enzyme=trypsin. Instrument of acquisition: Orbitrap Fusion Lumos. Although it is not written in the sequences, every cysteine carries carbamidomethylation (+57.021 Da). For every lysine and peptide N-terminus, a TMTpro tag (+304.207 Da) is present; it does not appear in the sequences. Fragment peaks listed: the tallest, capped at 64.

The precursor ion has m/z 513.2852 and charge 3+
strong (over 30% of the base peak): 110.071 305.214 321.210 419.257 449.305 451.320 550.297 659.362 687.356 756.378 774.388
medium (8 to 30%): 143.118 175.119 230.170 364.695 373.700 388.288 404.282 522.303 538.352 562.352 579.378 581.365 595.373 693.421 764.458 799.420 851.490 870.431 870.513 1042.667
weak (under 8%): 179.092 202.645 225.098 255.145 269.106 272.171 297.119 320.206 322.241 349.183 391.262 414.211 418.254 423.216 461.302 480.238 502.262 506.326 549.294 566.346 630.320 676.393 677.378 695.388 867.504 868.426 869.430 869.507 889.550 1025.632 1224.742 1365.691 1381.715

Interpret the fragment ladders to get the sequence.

A neutral mass of 1536.834 Da follows from the precursor at m/z 513.2852 with charge 3+.

y ions: C-terminus first, starting mass water plus a proton (19.018):
y1 451.320: +432.302 = K(+304.21)
y2 579.378: +128.058 = Q
y3 693.421: +114.043 = N
y4 764.458: +71.037 = A
y5 851.490: +87.032 = S
From the last y ion to the intact peptide (MH+): 686.35 = a gap of unknown composition

The b series is read from the N-terminus and starts from a proton (1.007):
b1 419.257: +418.250 = N with the terminal +304.21
b2 550.297: +131.040 = M
b3 687.356: +137.059 = H
b4 774.388: +87.032 = S

Peptide: NMHSANQK | calculated mass: 1536.833 Da.

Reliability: confident
Explained peaks: H immonium 110.071 | HS internal 225.098 | MH internal 269.106 | intact tag 305.214 | a1 391.262 | b5-H2O^2 414.211 | b1 419.257 | b5^2 423.216 | y1 451.320 | b6^2 480.238 | a2 522.303 | b2 550.297 | y2-NH3 562.352 | y2 579.378 | a3 659.362 | y3-NH3 676.393 | b3 687.356 | y3 693.421 | b4-H2O 756.378 | y4 764.458 | b4 774.388 | y5 851.490